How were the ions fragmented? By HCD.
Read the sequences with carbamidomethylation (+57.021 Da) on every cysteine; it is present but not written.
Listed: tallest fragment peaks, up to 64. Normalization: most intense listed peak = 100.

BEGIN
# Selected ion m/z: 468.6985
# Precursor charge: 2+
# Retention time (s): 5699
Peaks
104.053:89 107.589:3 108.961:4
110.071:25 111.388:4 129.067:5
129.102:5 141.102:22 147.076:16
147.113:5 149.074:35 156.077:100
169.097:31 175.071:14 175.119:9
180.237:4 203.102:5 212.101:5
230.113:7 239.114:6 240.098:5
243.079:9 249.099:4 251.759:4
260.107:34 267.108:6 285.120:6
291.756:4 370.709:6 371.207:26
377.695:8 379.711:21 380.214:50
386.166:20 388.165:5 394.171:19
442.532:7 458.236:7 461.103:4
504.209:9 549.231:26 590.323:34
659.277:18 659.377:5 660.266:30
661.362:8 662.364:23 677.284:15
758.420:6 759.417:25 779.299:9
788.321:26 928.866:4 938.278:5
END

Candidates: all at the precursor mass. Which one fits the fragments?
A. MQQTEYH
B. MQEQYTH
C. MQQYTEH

C. Matching b and y ions: 5 for A, 3 for B and 7 for C.

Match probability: 99%
Ions assigned:
| m/z | ion |
|---|---|
| 156.08 | y1 |
| 104.05 | immonium M |
| 260.11 | b2 |
| 660.27 | y5-NH3 |
| 549.23 | y4 |
| 788.32 | y6-NH3 |
| 110.07 | immonium H |
| 386.17 | y3 |
| 394.17 | y6-H2O++ |
| 659.28 | y5-H2O |
| 677.28 | y5 |
| 243.08 | b2-NH3 |
| 285.12 | y2 |
| 267.11 | y2-H2O |
| 388.17 | b3 |